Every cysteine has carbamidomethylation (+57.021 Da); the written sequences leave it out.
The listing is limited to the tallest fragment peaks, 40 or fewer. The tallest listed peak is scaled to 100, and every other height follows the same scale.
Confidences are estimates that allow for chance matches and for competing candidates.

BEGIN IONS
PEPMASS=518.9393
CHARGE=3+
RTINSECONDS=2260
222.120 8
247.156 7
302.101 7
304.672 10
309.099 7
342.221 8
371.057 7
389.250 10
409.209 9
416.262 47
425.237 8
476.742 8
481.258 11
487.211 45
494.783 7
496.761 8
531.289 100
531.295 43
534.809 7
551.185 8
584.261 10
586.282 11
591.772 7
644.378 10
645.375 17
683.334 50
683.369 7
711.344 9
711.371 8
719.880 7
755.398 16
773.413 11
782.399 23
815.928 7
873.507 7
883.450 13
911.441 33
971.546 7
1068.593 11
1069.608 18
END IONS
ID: AMFHPVVEIDGIAR (prob. 0.99)
Monoisotopic mass: 1553.8024 Da
Mass error: -4.1 ppm
Cleavages seen: 7 of 13
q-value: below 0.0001
Protein match: NAD-specific glutamate dehydrogenase GdhZ (gdhZ, A0A0H3C571)
Protein positions: 118-131
Stretches of unproven order: A1-H4, G11-R14
Peak annotations:
416.262: y4
425.237: internal PVVE
481.258: internal FHPV
487.211: b4
531.289: y5
534.809: y10²⁺
584.261: b5
644.378: y6
683.334: b6
755.398: y7-H2O
773.413: y7
782.399: b7
883.450: a8
911.441: b8
971.546: y9
1068.593: y10

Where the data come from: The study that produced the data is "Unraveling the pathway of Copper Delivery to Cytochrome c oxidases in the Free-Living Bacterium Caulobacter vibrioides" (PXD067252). Species: Caulobacter vibrioides NA1000. Sample conditions: strain: NA1000; material: whole cells. The protein sample was treated with trypsin for digestion. The spectra were recorded on timsTOF Pro.